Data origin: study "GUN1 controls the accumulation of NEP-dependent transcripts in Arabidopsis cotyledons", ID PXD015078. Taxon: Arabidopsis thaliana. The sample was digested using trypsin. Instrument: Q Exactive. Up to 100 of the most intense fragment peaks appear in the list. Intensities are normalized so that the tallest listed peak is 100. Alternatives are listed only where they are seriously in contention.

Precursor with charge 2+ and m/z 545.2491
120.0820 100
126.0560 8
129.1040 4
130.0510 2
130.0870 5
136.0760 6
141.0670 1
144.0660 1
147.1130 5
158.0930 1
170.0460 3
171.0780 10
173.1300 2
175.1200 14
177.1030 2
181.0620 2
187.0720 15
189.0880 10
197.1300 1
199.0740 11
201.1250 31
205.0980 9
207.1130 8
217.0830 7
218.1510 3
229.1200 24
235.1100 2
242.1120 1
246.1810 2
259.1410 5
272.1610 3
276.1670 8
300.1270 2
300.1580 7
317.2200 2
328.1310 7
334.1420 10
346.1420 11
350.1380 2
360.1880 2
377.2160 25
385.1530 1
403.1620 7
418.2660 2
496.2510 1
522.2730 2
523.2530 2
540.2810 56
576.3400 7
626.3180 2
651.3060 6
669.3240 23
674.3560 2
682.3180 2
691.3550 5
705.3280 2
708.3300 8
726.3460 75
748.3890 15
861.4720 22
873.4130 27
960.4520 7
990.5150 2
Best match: ESFGEYTTR
Match confidence: 0.99
Elemental formula: C47H68N12O18
Monoisotopic mass: 1088.4775 Da
Precursor mass error: +5.7 ppm
Intensity explained: 70%
Fragment matches: F immonium 120.0820; Y immonium 136.0760; y1-NH3 158.0930; y1 175.1200; FG-CO internal 177.1030; GE internal 187.0720; a2 189.0880; b2-H2O 199.0740; FG internal 205.0980; SF-CO internal 207.1130; b2 217.0830; SF internal 235.1100; y2-NH3 259.1410; y2 276.1670; FGE internal 334.1420; b3-H2O 346.1420; GEY internal 350.1380; y3-NH3 360.1880; y3 377.2160; b4-H2O 403.1620; y4-H2O 522.2730; y4-NH3 523.2530; y4 540.2810; y5 669.3240; y6-H2O 708.3300; y6 726.3460; y7 873.4130; y8 960.4520